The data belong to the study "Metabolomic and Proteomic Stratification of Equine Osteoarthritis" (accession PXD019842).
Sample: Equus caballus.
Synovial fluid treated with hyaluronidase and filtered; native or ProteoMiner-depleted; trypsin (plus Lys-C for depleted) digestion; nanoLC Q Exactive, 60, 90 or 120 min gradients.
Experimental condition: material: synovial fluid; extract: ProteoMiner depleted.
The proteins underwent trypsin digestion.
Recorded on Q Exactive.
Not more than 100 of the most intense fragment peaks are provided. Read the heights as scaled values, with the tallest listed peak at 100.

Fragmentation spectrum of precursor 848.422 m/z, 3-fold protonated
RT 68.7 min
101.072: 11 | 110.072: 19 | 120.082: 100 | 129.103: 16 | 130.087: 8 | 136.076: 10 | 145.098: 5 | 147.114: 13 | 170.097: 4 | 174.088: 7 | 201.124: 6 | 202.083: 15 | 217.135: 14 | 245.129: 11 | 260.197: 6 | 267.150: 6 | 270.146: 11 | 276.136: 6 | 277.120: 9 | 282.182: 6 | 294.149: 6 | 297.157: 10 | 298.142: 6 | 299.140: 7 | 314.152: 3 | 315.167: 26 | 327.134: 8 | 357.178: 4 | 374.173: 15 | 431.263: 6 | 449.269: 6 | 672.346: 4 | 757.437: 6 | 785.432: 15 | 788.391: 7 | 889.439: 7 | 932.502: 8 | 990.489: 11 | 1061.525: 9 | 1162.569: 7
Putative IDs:
1) NSLFFSAQPFEITATTNNEGNLK: 0.90
Modifications: none
Formula: C113H171N29O38
Theoretical neutral mass: 2542.2340 Da
Residues the ladder does not order: N1-S2, F4-I12, N17-E19, G20-N21
Ion assignments: immonium Q = 101.07, immonium F = 120.08, y_1-H2O = 129.10, y_1-NH3 = 130.09, y_1 = 147.11, a_2 = 174.09, int SL = 201.12, b_2 = 202.08, int PF-CO = 217.14, int PF = 245.13, y_2 = 260.20, int FE = 277.12, b_3-H2O = 297.16, b_3-NH3 = 298.14, b_3 = 315.17, int PFE = 374.17, y_4 = 431.26, y_7 = 788.39, y_8 = 889.44, y_9 = 990.49, y_10 = 1061.53, y_11 = 1162.57